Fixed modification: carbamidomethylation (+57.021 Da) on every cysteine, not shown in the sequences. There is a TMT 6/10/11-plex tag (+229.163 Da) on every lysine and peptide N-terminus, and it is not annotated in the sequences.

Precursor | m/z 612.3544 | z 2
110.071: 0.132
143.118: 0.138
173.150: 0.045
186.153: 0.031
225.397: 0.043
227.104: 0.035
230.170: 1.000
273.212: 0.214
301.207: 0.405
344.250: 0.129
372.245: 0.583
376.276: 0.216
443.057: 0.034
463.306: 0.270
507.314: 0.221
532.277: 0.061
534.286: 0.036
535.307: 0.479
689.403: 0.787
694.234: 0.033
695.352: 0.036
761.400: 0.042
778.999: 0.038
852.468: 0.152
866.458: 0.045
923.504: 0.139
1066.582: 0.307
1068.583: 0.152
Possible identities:
- AAYPESK | 0.98
Modified residues: only the fixed ones
Precursor error: -1.7 ppm
Intensity explained: 81%
Backbone bonds with an ion: 5 of 6
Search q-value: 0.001
Precursor neutral mass: 1222.694 Da
Residues whose order the peaks leave open: P4-E5
Interpreted peaks:
227.10	int PE
230.17	tag ion
273.21	a1
301.21	b1
344.25	a2
372.25	b2
376.28	y1
463.31	y2
507.31	a3
535.31	b3
689.40	y4
761.40	b5
852.47	y5
923.50	y6

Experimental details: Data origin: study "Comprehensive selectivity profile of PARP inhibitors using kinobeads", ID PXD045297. The sample was obtained from Homo sapiens. Sample conditions: material: lysate mix of HEK293, K-562, HepG2 cells and placenta; method: kinobeads pull-down, TMT labelled. Proteolysis: trypsin.